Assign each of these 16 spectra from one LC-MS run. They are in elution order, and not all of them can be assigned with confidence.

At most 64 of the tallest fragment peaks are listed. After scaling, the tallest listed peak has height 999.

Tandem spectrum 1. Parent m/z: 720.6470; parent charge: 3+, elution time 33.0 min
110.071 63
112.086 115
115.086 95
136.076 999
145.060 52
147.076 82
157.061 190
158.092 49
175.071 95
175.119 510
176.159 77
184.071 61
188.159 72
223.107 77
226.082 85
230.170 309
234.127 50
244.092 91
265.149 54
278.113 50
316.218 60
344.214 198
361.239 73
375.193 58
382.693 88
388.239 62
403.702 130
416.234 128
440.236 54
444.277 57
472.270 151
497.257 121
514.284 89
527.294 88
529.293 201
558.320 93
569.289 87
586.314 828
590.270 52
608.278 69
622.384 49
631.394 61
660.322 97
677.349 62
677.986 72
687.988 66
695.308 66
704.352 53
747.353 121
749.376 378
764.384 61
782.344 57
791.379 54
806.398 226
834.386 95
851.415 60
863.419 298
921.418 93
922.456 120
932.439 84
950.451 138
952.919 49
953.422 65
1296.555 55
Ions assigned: y(1) +R = 175.119, y(3) +GR = 388.239, b(1) +(tmt)-N = 344.214, b(2) +Q = 472.270, b(3) +G = 529.293, b(4) +G = 586.314, b(5) +Y = 749.376, b(6) +G = 806.398, b(7) +G = 863.419, b(8) +S = 950.451, y(1)-NH3 = 158.092, y(5)-H3PO4 = 514.284, y(6)-H3PO4 = 677.349, y(7)-H3PO4 = 764.384, y(7)-H3PO4 2+ = 382.693, y(8)-H3PO4 = 851.415, b(4)-NH3 = 569.289, b(8)-H2O = 932.439, a(1) = 316.218, a(2) = 444.277, a(4) = 558.320, a(8) = 922.456, prec-H3PO4 3+ = 687.988, int. GS = 145.060, int. SS-CO = 147.076, int. SS-H2O = 157.061, int. SS = 175.071, int. GGY = 278.113, R-NH3 immonium = 112.086, Y immonium = 136.076, tag ion = 230.170
Rank 1: (tmt)-NQGGYGGSSSSSSYGS(ph)GRR
Certainty: 95%

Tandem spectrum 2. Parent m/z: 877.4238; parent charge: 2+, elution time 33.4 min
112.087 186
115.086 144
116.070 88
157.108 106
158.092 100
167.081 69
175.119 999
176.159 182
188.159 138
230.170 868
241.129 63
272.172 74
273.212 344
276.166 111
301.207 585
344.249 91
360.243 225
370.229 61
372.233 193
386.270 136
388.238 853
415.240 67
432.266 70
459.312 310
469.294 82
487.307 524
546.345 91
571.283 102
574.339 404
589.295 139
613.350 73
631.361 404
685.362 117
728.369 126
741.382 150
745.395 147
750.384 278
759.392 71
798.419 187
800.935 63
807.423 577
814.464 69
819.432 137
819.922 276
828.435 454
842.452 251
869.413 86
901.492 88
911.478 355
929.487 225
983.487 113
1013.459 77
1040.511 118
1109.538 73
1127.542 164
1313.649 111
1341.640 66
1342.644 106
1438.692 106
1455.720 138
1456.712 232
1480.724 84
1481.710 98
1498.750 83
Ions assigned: y(1) +R = 175.119, y(3) +TR = 432.266, y(6) +PSE = 745.395, b(1) +(tmt)-A = 301.207, b(2) +S = 388.238, b(3) +V = 487.307, b(4) +S = 574.339, b(5) +G = 631.361, b(7) +PN = 842.452, y(1)-H2O = 157.108, y(1)-NH3 = 158.092, y(3)-NH3 = 415.240, y(6)-NH3 = 728.369, b(2)-H2O = 370.229, b(3)-H2O = 469.294, b(5)-H2O = 613.350, b(8)-H3PO4 = 911.478, b(13)-H3PO4 2+ = 741.382, a(1) = 273.212, a(2) = 360.243, a(3) = 459.312, a(4) = 546.345, a(7) = 814.464, prec-H3PO4 2+ = 828.435, int. PSETR = 571.283, R-NH3 immonium = 112.087, tag ion = 230.170
Rank 1: (tmt)-ASVSGPNS(ph)PSETRR
Certainty: 95%
Species: Homo sapiens

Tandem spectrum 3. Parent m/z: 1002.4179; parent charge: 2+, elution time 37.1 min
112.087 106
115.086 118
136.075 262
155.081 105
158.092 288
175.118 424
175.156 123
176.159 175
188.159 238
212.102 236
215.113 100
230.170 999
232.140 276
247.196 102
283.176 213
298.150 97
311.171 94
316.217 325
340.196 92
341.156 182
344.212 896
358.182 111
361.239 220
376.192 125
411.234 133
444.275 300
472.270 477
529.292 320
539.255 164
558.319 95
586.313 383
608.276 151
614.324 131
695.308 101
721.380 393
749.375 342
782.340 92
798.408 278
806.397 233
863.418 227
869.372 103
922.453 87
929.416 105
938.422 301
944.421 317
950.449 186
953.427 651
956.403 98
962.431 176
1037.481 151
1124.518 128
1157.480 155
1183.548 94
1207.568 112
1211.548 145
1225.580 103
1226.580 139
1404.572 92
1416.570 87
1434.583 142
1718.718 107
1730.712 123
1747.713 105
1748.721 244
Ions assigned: y(1) +R = 175.118, y(2) +G = 232.140, y(4) +GS = 376.192, y(5) +Y = 539.255, b(1) +(tmt)-N = 344.212, b(2) +Q = 472.270, b(3) +G = 529.292, b(4) +G = 586.313, b(5) +Y = 749.375, b(6) +G = 806.397, b(7) +G = 863.418, b(8) +S = 950.449, b(9) +S = 1037.481, b(10) +S = 1124.518, b(11) +S = 1211.548, y(1)-NH3 = 158.092, y(2)-NH3 = 215.113, y(4)-H2O = 358.182, y(6)-H3PO4 = 608.276, y(7)-H3PO4 = 695.308, y(8)-H3PO4 = 782.340, y(9)-H3PO4 = 869.372, y(10)-H3PO4 = 956.403, y(13)-H3PO4 = 1157.480, y(16)-H3PO4 = 1434.583, a(1) = 316.217, a(2) = 444.275, a(4) = 558.319, a(5) = 721.380, a(8) = 922.453, a(11) = 1183.548, prec-H3PO4 2+ = 953.427, R-NH3 immonium = 112.087, Y immonium = 136.075, tag ion = 230.170
Rank 1: (tmt)-NQGGYGGSSSSSS(ph)YGSGR
Certainty: 90%
Next best: (tmt)-NQGGYGGSSSSS(ph)SYGSGR - 5%
The peaks do not settle the modification site.

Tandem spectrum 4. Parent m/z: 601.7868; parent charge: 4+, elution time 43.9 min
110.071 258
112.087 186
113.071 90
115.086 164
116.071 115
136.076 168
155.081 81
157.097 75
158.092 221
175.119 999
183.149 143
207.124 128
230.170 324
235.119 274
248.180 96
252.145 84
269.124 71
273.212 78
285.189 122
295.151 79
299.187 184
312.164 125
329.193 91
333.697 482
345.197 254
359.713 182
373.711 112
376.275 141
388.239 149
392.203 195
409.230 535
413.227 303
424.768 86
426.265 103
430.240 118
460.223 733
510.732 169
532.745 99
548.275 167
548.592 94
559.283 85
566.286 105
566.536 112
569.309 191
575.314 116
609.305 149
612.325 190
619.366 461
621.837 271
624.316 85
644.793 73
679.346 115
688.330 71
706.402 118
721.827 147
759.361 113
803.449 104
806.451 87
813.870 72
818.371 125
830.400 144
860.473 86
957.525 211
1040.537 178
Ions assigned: y(1) +R = 175.119, y(3) +PH = 409.230, y(5) +PL = 619.366, y(6) +S = 706.402, y(7) +P = 803.449, y(8) +G = 860.473, y(9) +P = 957.525, y(11) 2+ +ER = 621.837, y(12) 2+ +D = 679.346, b(1) +(tmt)-D = 345.197, b(2) +D = 460.223, y(1)-NH3 = 158.092, y(2)-NH3 = 295.151, y(3)-NH3 = 392.203, b(7)-H3PO4 2+ = 532.745, int. PG = 155.081, int. PH-CO = 207.124, int. PH = 235.119, H immonium = 110.071, R-NH3 immonium = 112.087, Y immonium = 136.076, tag ion = 230.170
Rank 1: (tmt)-DDTS(ph)RYDERPGPSPLPHR
Certainty: 65%
Next best: (tmt)-DDT(ph)SRYDERPGPSPLPHR - 30%
The peaks do not settle the modification site.
Species: Homo sapiens

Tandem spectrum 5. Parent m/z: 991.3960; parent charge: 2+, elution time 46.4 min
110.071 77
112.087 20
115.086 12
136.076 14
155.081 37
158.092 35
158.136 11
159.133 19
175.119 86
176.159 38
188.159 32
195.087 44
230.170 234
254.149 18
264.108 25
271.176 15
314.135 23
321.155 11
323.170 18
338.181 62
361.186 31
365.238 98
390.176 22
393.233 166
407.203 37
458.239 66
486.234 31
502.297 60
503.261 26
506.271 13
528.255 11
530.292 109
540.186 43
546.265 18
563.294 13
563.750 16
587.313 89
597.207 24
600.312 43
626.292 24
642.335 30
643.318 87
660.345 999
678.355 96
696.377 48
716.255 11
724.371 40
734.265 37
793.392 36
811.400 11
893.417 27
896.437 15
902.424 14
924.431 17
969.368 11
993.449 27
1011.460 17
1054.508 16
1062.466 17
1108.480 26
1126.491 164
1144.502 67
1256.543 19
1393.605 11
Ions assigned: y(1) +R = 175.119, y(2) +Y = 338.181, b(1) +(tmt)-Y = 393.233, b(2) +H = 530.292, b(3) +G = 587.313, b(4) +H = 724.371, y(1)-NH3 = 158.092, y(2)-NH3 = 321.155, y(3)-H3PO4 = 407.203, y(4)-H3PO4 = 506.271, y(5)-H3PO4 = 563.294, y(6)-H3PO4 = 660.345, y(9)-H3PO4 = 993.449, b(5)-H3PO4 = 793.392, b(6)-H3PO4 = 924.431, b(7)-H3PO4 = 1011.460, b(8)-H3PO4 = 1126.491, b(8)-H3PO4 2+ = 563.750, a(1) = 365.238, a(2) = 502.297, a(4) = 696.377, int. PG = 155.081, int. HG = 195.087, int. PGV = 254.149, H immonium = 110.071, R-NH3 immonium = 112.087, Y immonium = 136.076, tag ion = 230.170
Rank 1: (tmt)-YHGHS(ph)MSDPGVS(ph)YR
Certainty: 85%
Next best: (tmt)-YHGHSMS(ph)DPGVS(ph)YR - 15%
The peaks do not settle the modification site.

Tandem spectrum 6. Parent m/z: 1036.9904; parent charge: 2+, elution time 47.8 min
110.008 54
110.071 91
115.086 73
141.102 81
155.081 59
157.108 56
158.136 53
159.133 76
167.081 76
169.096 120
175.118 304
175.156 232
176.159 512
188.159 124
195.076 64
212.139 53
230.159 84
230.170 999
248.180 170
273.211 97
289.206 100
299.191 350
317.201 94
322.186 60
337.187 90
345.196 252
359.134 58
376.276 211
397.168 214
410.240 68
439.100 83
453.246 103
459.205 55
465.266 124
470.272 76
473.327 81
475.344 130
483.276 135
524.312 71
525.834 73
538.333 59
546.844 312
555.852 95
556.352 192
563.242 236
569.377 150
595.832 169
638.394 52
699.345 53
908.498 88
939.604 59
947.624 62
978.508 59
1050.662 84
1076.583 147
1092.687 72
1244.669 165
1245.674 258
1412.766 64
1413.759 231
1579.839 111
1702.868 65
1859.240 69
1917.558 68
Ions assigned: y(1) +R = 175.118, y(4) +PPT = 470.272, y(10) = 908.498, y(12) +PA = 1076.583, y(14) +PA = 1244.669, y(16) +PA = 1412.766, b(1) +(tmt)-S(ph) = 397.168, y(1)-H2O = 157.108, y(4)-NH3 = 453.246, b(3)-H3PO4 = 563.242, tag ion = 230.170
Rank 1: (tmt)-S(ph)PS(ph)PAPAPAPAAAAGPPTR
Certainty: 90%
Species: Homo sapiens

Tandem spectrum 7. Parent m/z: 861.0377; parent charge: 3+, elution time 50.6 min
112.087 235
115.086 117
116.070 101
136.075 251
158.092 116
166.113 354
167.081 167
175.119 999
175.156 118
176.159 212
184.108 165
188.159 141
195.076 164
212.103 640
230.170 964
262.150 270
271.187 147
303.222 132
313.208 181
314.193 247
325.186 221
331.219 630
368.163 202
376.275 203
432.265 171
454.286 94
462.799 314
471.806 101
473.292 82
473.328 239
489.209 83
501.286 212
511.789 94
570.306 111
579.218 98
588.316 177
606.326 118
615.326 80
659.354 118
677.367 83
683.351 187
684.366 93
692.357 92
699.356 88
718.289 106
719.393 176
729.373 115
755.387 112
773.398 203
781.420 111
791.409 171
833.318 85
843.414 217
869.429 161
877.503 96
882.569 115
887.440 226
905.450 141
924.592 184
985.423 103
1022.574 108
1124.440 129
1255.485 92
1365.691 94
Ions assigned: y(1) +R = 175.119, y(2) 2+ +R = 166.113, y(5) 2+ +EC(cam)D = 368.163, b(1) +(tmt)-T = 331.219, b(2) +T = 432.265, b(4) +SS = 606.326, b(5) +A = 677.367, b(6) +N = 791.409, b(7) +N = 905.450, y(1)-NH3 = 158.092, y(2)-H2O = 313.208, y(2)-NH3 = 314.193, y(5)-NH3 = 718.289, y(6)-NH3 = 833.318, b(3)-H2O = 501.286, b(4)-H2O = 588.316, b(5)-H2O = 659.354, b(6)-H2O = 773.398, b(7)-H2O = 887.440, a(1) = 303.222, int. PNL = 325.186, R-NH3 immonium = 112.087, Y immonium = 136.075, tag ion = 230.170
Rank 1: (tmt)-TTSSANNPNLMY(ph)QDEC(cam)DRR
Certainty: 60%
Next best: (tmt)-TTS(ph)SANNPNLMYQDEC(cam)DRR - 15%; (tmt)-TTSS(ph)ANNPNLMYQDEC(cam)DRR - 15%
The peaks do not settle the modification site.
Species: Homo sapiens

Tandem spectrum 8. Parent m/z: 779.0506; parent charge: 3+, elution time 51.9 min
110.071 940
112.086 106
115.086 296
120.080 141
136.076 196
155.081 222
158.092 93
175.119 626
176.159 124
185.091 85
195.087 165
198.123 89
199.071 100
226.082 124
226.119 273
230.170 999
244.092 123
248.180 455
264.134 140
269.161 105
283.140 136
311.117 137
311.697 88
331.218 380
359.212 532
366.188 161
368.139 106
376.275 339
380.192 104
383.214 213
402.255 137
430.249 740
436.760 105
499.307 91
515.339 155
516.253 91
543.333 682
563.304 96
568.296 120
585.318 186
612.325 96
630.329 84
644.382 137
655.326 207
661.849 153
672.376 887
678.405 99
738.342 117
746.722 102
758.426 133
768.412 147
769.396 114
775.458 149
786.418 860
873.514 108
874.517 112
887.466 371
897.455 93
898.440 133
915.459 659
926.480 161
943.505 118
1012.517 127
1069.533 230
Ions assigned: y(1) +R = 175.119, y(2) +R = 331.218, b(1) +(tmt)-E = 359.212, b(2) +A = 430.249, b(3) +L = 543.333, b(4) +E = 672.376, b(5) +N = 786.418, b(6) +E = 915.459, b(7) +P = 1012.517, b(8) +G = 1069.533, y(1)-NH3 = 158.092, y(6)-H3PO4 = 585.318, y(10)-H3PO4 = 943.505, y(14)-H3PO4 2+ = 661.849, b(5)-H2O = 768.412, b(5)-NH3 = 769.396, b(6)-H2O = 897.455, b(6)-NH3 = 898.440, a(2) = 402.255, a(3) = 515.339, a(4) = 644.382, a(5) = 758.426, a(6) = 887.466, int. PG = 155.081, int. PQ-CO = 198.123, int. EN-H2O = 226.082, int. PQ = 226.119, int. EN = 244.092, int. GPQ = 283.140, int. PGPQ = 380.192, R-NH3 immonium = 112.086, tag ion = 230.170
Rank 1: (tmt)-EALENEPGPQGTLSGAGS(ph)RR
Certainty: 75%
Next best: (tmt)-EALENEPGPQGTLS(ph)GAGSRR - 5%
The peaks do not settle the modification site.
Species: Homo sapiens

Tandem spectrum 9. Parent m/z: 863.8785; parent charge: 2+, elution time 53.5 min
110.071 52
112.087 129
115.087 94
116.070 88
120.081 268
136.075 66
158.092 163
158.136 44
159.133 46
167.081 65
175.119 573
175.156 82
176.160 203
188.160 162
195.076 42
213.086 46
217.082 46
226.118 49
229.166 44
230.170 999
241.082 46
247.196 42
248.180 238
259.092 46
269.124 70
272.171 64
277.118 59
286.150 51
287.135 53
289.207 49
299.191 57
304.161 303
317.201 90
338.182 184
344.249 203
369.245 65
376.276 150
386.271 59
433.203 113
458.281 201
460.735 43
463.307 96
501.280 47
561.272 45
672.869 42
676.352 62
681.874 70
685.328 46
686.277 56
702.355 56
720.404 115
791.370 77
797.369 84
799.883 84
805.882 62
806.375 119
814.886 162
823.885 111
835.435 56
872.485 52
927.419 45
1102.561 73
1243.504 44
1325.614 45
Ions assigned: y(1) +R = 175.119, y(2) +E = 304.161, y(3) +E = 433.203, y(7) = 927.419, b(1) +(tmt)-R = 386.271, y(1)-NH3 = 158.092, y(2)-H2O = 286.150, y(2)-NH3 = 287.135, y(10)-H3PO4 = 1243.504, b(4)-H3PO4 = 702.355, b(6)-H3PO4 2+ = 460.735, b(9)-H3PO4 = 1325.614, prec-H3PO4 2+ = 814.886, R-NH3 immonium = 112.087, F immonium = 120.081, tag ion = 230.170
Rank 1: (tmt)-RC(cam)SS(ph)AFFEEER
Certainty: 75%
Next best: (tmt)-RC(cam)S(ph)SAFFEEER - 20%
The peaks do not settle the modification site.
Species: Homo sapiens

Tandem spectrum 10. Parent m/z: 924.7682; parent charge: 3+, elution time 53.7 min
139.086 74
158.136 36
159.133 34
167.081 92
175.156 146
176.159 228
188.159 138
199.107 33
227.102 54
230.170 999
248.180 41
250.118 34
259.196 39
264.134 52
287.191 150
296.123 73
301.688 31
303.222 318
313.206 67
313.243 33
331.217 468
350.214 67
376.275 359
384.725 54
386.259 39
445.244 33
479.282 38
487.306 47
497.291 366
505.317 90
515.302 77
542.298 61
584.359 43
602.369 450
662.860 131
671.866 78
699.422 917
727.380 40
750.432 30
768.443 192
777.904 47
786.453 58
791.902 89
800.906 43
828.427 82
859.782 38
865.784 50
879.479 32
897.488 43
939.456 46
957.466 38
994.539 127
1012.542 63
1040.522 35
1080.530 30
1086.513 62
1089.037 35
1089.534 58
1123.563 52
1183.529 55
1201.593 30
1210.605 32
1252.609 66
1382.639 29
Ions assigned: y(1) +K(tmt) = 376.275, y(2) +E = 505.317, y(3) +P = 602.369, y(3) 2+ = 301.688, y(4) +P = 699.422, y(4) 2+ = 350.214, b(1) +(tmt)-T = 331.217, y(2)-H2O = 487.306, y(3)-H2O = 584.359, y(5)-H3PO4 = 768.443, y(5)-H3PO4 2+ = 384.725, y(6)-H3PO4 = 897.488, y(7)-H3PO4 = 994.539, y(14)-H3PO4 2+ = 1040.522, b(3)-H3PO4 = 497.291, b(8)-H3PO4 2+ = 662.860, b(9)-H3PO4 2+ = 727.380, b(10)-H3PO4 2+ = 791.902, a(1) = 303.222, int. EP-CO = 199.107, int. EP = 227.102, int. PK(tmt)EED = 828.427, int. PK(tmt)EEDE = 957.466, tag ion = 230.170
Rank 1: (tmt)-TPS(ph)PK(tmt)EEDEEPES(ph)PPEK(tmt)
Certainty: 98%
Species: Homo sapiens

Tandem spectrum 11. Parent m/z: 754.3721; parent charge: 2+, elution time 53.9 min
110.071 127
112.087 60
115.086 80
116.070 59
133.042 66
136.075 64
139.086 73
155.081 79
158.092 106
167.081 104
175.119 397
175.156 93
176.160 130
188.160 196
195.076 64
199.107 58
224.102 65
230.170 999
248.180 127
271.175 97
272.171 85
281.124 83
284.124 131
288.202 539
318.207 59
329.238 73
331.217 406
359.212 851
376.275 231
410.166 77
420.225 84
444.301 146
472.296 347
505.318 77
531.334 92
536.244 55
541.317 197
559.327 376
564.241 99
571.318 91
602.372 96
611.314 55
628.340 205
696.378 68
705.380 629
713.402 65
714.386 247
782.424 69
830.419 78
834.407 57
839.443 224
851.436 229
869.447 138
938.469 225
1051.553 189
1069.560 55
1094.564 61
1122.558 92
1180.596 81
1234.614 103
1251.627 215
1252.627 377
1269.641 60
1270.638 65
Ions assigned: y(1) +R = 175.119, y(2) +I = 288.202, y(5) +PGE = 571.318, y(6) +G = 628.340, b(1) +(tmt)-E = 359.212, b(2) +I = 472.296, b(3) +S = 559.327, b(5) +PG = 713.402, y(1)-NH3 = 158.092, y(2)-NH3 = 271.175, y(6)-NH3 = 611.314, y(9)-H3PO4 = 851.436, y(10)-H3PO4 = 938.469, y(11)-H3PO4 = 1051.553, b(3)-H2O = 541.317, b(6)-H3PO4 = 782.424, b(7)-H3PO4 = 839.443, b(10)-H3PO4 = 1122.558, a(1) = 331.217, a(2) = 444.301, a(3) = 531.334, prec-H3PO4 2+ = 705.380, int. PG = 155.081, int. PGE = 284.124, R-NH3 immonium = 112.087, tag ion = 230.170
Rank 1: (tmt)-EISPGS(ph)GPGEIR
Certainty: 95%
Species: Homo sapiens

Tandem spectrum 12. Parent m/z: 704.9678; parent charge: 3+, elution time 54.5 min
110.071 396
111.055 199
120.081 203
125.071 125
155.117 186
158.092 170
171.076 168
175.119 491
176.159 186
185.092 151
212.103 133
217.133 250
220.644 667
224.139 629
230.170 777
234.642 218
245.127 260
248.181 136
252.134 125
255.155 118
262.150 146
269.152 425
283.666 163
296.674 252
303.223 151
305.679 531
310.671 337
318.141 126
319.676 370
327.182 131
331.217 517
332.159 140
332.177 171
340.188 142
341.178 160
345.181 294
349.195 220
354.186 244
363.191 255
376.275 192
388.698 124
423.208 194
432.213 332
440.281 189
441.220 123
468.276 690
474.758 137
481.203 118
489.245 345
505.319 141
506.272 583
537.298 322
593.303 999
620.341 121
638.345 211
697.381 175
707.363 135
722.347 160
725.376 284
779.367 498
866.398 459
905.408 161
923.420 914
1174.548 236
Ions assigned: y(1) +R = 175.119, y(2) +S = 262.150, y(4) +PF = 506.272, y(5) +S = 593.303, y(6) +E = 722.347, y(7) +G = 779.367, y(8) +S = 866.398, y(9) +G = 923.420, b(1) +(tmt)-T = 331.217, b(2) +H = 468.276, b(2) 2+ = 234.642, b(3) 2+ +S(ph) = 318.141, y(1)-NH3 = 158.092, y(2)-NH3 = 245.127, y(4)-NH3 = 489.245, y(9)-H2O = 905.408, b(3)-H3PO4 = 537.298, b(3)-H3PO4 2+ = 269.152, b(4)-H3PO4 = 638.345, b(4)-H3PO4 2+ = 319.676, b(5)-H3PO4 = 725.376, b(5)-H3PO4 2+ = 363.191, a(1) = 303.223, a(2) = 440.281, int. SP = 185.092, int. SPF = 332.159, H immonium = 110.071, F immonium = 120.081, tag ion = 230.170
Rank 1: (tmt)-THS(ph)TSSS(ph)LGSGESPFSR
Certainty: 55%
Next best: (tmt)-THS(ph)TSS(ph)SLGSGESPFSR - 40%
The peaks do not settle the modification site.
Species: Homo sapiens

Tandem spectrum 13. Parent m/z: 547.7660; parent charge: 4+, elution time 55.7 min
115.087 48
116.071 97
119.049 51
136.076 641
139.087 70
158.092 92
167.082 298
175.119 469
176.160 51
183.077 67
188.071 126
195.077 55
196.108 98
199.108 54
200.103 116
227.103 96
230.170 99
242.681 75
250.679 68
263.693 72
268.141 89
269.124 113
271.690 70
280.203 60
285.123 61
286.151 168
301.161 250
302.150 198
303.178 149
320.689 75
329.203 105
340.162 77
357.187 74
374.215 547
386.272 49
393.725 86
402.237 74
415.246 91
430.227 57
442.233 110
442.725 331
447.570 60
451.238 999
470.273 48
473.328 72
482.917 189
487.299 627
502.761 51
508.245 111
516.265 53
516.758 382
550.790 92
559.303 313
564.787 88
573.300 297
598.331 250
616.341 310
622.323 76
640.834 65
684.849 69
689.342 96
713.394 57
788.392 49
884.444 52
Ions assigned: y(1) +R = 175.119, y(2) +Q = 303.178, y(3) +A = 374.215, y(4) +L = 487.299, y(5) +E = 616.341, y(6) +P = 713.394, b(1) +(tmt)-R = 386.272, b(2) 2+ +R = 271.690, b(3) 2+ +D = 329.203, b(4) 2+ +E = 393.725, b(5) 2+ +D = 451.238, b(5) 3+ = 301.161, b(6) 2+ +M = 516.758, b(7) 2+ +L = 573.300, y(1)-NH3 = 158.092, y(2)-NH3 = 286.151, y(3)-NH3 = 357.187, y(4)-NH3 = 470.273, y(5)-H2O = 598.331, b(3)-NH3 2+ = 320.689, b(5)-NH3 = 884.444, b(5)-H2O 2+ = 442.233, b(5)-NH3 2+ = 442.725, b(6)-NH3 2+ = 508.245, b(7)-NH3 2+ = 564.787, b(9)-H3PO4 2+ = 689.342, int. PE-CO = 199.108, int. AQ = 200.103, int. PE = 227.103, Y immonium = 136.076, tag ion = 230.170
Rank 1: (tmt)-RRDEDMLYS(ph)PELAQR
Certainty: 98%
Species: Homo sapiens

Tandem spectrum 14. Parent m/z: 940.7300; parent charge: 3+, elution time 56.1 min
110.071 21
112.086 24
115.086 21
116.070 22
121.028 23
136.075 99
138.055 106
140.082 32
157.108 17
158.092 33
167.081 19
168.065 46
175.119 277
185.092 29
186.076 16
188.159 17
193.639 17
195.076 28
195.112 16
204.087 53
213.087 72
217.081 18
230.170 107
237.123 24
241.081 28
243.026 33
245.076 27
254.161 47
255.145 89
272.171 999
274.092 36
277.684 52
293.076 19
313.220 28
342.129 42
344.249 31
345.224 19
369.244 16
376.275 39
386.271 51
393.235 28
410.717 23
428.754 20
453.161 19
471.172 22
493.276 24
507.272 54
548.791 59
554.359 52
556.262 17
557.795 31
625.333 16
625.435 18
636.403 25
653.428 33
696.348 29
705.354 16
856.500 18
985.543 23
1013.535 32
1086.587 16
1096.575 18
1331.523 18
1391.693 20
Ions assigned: y(1) +R = 175.119, y(2) +P = 272.171, y(11) = 1331.523, b(1) +(tmt)-R = 386.271, b(1) 2+ = 193.639, b(7) 2+ = 556.262, y(1)-H2O = 157.108, y(1)-NH3 = 158.092, y(2)-H2O = 254.161, y(2)-NH3 = 255.145, b(3)-H3PO4 = 554.359, b(3)-H3PO4 2+ = 277.684, b(4)-H3PO4 = 653.428, b(7)-H3PO4 = 1013.535, b(7)-H3PO4 2+ = 507.272, b(8)-H3PO4 2+ = 557.795, b(10)-H3PO4 = 1391.693, b(10)-H3PO4 2+ = 696.348, int. PD-CO = 185.092, int. PD = 213.087, int. DT = 217.081, int. DE = 245.076, int. PDE = 342.129, int. PDEE = 471.172, R-NH3 immonium = 112.086, Y immonium = 136.075, tag ion = 230.170
Rank 1: (tmt)-RVS(ph)VC(cam)AETYNPDEEEEDTDPR
Certainty: 90%
Species: Homo sapiens

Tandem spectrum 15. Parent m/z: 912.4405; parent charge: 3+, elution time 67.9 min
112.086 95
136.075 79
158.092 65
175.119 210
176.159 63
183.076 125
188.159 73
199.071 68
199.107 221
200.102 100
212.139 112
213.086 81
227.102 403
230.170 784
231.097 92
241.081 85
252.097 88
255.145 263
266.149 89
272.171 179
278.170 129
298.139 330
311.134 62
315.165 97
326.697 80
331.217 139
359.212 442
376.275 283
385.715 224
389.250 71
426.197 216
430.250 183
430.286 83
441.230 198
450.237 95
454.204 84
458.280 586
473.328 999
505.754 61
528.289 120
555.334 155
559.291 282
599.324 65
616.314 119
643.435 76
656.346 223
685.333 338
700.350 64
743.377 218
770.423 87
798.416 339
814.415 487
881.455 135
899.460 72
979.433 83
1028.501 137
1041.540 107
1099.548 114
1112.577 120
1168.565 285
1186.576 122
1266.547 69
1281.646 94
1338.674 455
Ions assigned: y(1) +R = 175.119, y(2) +P = 272.171, y(6) = 528.289, y(7) +A = 599.324, y(8) +G = 656.346, y(9) +S = 743.377, y(10) +A = 814.415, y(12) +QV = 1041.540, y(13) +A = 1112.577, y(15) +PE = 1338.674, b(1) +(tmt)-E = 359.212, b(2) +A = 430.250, b(3) +E = 559.291, b(4) +G = 616.314, y(1)-NH3 = 158.092, y(2)-NH3 = 255.145, b(5)-H3PO4 = 685.333, b(6)-H3PO4 = 798.416, b(7)-H3PO4 = 899.460, b(7)-H2O = 979.433, b(8)-H3PO4 = 1028.501, b(9)-H3PO4 = 1099.548, b(10)-H3PO4 = 1186.576, b(10)-H2O = 1266.547, a(1) = 331.217, int. PE-CO = 199.107, int. AQ = 200.102, int. TE-H2O = 213.086, int. PE = 227.102, int. TE = 231.097, int. PEA = 298.139, int. VASG = 315.165, int. PEAQ = 426.197, R-NH3 immonium = 112.086, tag ion = 230.170
Rank 1: (tmt)-EAEGS(ph)LTEASLPEAQVASGAGAGAPR
Certainty: 95%
Species: Homo sapiens

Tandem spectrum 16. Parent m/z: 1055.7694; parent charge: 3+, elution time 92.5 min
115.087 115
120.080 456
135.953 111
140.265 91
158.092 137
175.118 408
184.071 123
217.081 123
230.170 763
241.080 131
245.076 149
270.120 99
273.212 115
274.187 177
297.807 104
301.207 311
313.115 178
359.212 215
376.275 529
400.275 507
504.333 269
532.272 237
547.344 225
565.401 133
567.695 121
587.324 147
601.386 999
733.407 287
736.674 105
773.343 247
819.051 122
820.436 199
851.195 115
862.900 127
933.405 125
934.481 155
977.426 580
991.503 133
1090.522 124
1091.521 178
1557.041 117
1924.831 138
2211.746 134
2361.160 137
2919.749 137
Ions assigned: y(1) +R = 175.118, y(2) +V = 274.187, y(4) +EE = 532.272, b(1) +(tmt)-A = 301.207, b(2) +V = 400.275, b(3) +F = 547.344, b(5) +GE = 733.407, b(6) +S = 820.436, b(8) +GG = 934.481, b(9) +G = 991.503, y(1)-NH3 = 158.092, y(7)-H3PO4 = 773.343, y(9)-H3PO4 = 977.426, y(10)-H3PO4 = 1090.522, a(1) = 273.212, int. ES = 217.081, int. ED = 245.076, F immonium = 120.080, tag ion = 230.170
Rank 1: (tmt)-AVFGESGGGGGS(ph)GEDEQFLGFGS(ph)DEEVR
Certainty: 90%
Species: Homo sapiens

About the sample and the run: Species: Homo sapiens. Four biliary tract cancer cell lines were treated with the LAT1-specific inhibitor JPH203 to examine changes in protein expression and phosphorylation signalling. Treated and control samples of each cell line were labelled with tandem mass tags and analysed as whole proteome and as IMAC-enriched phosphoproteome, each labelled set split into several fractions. Digestion was done with trypsin. The mass spectrometer was Q Exactive.